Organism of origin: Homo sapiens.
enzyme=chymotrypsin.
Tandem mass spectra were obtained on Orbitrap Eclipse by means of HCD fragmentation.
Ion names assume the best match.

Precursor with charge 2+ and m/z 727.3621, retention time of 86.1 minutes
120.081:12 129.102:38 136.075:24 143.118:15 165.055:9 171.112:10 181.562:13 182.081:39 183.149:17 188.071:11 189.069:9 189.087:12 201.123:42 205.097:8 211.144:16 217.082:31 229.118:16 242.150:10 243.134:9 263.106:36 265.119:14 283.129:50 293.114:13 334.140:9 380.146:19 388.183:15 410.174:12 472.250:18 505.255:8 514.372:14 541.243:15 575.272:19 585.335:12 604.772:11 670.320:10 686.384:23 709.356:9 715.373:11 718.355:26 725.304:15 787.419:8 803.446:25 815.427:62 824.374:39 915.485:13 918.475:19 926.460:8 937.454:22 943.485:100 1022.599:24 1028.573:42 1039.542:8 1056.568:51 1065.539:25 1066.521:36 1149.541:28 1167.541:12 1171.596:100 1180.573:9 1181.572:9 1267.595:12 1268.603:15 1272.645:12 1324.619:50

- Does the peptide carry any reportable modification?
  Modifications to report: none.

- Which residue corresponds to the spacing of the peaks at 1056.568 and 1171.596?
  The peaks are 115.028 apart, matching aspartate (D) with residue mass 115.027.

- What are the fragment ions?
  136.075: imm. Y | 182.081: y1 | 189.087: int. DT-CO | 201.123: a2 | 217.082: int. DT | 229.118: b2 | 242.150: int. QL | 265.119: y2-H2O | 283.129: y2 | 380.146: y3-H2O | 472.250: b4 | 585.335: b5 | 686.384: b6 | 718.355: prec-H2O(2+) | 815.427: b7 | 915.485: a8 | 926.460: b8-NH3 | 943.485: b8 | 1028.573: a9 | 1039.542: b9-NH3 | 1056.568: b9 | 1171.596: b10 | 1272.645: b11

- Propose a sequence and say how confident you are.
  DLSRLTEQLDTY
Match probability: 99%

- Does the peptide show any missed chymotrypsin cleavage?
  3 missed, following L2, L5 and L9.

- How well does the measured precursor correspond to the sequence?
  A theoretical m/z of 727.3621 puts the error at 0.0 ppm.